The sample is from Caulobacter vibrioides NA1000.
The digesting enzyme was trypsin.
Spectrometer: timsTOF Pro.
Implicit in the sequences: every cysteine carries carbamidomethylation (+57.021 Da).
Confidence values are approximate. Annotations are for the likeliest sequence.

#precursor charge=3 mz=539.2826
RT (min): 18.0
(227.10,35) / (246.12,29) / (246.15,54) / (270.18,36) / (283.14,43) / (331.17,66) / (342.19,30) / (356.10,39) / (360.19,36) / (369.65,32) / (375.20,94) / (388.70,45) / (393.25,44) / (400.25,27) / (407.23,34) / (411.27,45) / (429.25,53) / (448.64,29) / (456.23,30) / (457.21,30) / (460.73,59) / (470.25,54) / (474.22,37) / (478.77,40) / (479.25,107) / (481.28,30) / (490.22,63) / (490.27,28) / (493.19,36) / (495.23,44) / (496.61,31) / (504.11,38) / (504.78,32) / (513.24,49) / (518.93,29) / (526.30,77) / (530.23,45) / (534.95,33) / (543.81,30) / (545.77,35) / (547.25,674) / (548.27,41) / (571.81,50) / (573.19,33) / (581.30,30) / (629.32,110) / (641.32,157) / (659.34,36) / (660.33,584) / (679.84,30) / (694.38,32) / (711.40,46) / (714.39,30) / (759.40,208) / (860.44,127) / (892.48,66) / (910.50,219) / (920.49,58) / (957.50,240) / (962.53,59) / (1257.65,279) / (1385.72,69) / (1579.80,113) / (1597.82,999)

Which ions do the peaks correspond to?
246.15  y_2
270.18  int(VLG)
375.20  y_3
429.25  int(KN(deam)GK)
470.25  b_9-NH3^2
474.22  b_4
479.25  y_9^2
490.22  y_4
513.24  b_5-H2O
530.23  y_5-NH3
547.25  y_5
571.81  y_11^2
629.32  y_12^2
641.32  b_6-H2O
659.34  b_6
660.33  y_6
759.40  y_7
860.44  y_8
957.50  y_9
1257.65  y_12
1385.72  y_13

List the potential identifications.
ETKN(deam)GKPTVLGDEAR
Confidence: 99%

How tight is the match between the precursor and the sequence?
Calc. m/z 539.2810, error +2.9 ppm.